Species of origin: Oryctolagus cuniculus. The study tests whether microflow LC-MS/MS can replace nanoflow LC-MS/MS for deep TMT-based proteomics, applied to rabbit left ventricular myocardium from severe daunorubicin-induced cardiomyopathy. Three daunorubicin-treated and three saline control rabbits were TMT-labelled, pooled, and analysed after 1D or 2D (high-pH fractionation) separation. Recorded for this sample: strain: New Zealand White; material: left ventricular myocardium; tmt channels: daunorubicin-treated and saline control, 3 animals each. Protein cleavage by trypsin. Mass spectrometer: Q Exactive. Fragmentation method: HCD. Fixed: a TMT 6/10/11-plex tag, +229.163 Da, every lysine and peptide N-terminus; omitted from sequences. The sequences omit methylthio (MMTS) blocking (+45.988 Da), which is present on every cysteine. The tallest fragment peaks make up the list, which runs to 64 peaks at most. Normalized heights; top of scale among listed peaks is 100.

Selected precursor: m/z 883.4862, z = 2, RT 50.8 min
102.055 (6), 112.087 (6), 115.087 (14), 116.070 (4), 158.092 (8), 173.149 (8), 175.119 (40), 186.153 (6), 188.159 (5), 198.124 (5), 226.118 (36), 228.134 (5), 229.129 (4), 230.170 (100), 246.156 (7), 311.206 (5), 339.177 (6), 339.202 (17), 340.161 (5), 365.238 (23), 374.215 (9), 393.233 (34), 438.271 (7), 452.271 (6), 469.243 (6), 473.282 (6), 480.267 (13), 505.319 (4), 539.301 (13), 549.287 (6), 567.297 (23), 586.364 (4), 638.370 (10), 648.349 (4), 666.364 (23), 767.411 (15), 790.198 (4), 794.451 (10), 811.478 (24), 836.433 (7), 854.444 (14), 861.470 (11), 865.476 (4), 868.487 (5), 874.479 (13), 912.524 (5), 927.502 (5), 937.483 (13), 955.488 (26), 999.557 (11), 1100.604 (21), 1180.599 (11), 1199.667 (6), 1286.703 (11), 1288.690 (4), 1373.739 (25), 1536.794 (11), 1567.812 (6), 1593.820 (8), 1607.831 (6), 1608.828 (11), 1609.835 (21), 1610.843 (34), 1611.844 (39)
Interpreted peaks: 230.170 is intact tag | 175.119 is y1 | 226.118 is int PQ | 393.233 is b1 | 955.488 is b7 | 1373.739 is y13 | 811.478 is y7 | 666.364 is b4 | 567.297 is b3 | 365.238 is a1 | 1100.604 is y10 | 339.202 is int PQI | 767.411 is b5 | 854.444 is b6 | 480.267 is b2 | 874.479 is parent-H2O^2 | 539.301 is a3 | 937.483 is b7-H2O | 999.557 is y9 | 1180.599 is b9 | 1286.703 is y12 | 794.451 is y7-NH3 | 638.370 is a4 | 374.215 is y3 | 158.092 is y1-NH3 | 836.433 is b6-H2O | 438.271 is int PQIV | 246.156 is y2 | 112.087 is Imm-R-NH3 | 473.282 is y4 | 452.271 is a2 | 1199.667 is y11 | 549.287 is b3-H2O | 198.124 is int PQ-CO | 228.134 is int VQ | 927.502 is a7 | 912.524 is y8 | 229.129 is y2-NH3 | 586.364 is y5 | 648.349 is b4-H2O
ID: YSSVTSTPQIVQAR
Estimated probability: 99%
Explained intensity: 73%
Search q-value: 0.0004
Protein match: Nebulin-related-anchoring protein (NRAP, G1T0G9)
Protein positions: 480-493
Order not fixed by the main ion series: P8-Q9